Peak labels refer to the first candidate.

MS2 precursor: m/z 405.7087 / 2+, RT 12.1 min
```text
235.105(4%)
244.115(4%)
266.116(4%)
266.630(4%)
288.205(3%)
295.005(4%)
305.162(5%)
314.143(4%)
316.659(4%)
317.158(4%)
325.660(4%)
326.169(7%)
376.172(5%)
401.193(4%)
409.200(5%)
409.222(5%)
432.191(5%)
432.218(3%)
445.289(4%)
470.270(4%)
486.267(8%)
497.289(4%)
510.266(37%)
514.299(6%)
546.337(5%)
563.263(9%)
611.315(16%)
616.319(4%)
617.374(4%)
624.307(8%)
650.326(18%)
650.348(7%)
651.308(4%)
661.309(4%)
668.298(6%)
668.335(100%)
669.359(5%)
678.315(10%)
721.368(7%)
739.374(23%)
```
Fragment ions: 409.222 [y3 +SFR], 510.266 [y4 +T], 611.315 [y5 +T], 668.335 [y6 +G], 739.374 [y7 +A], 305.162 [y2-NH3], 650.326 [y6-H2O], 651.308 [y6-NH3], 721.368 [y7-H2O]
Possible peptides:
1) AAGTTSFR 99%
PTMs: none
Calculated monoisotopic mass: 809.4032 Da
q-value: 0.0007
Taxon: Caulobacter vibrioides
Measured neutral mass: 809.403 Da
Residues the ladder does not order: S6-R8

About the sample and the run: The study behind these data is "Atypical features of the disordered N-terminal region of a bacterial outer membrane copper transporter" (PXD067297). The analysed material came from Caulobacter vibrioides NA1000. The sample: strain: NA1000; medium: PYE. For digestion, trypsin was used. Instrument for these spectra: timsTOF Pro.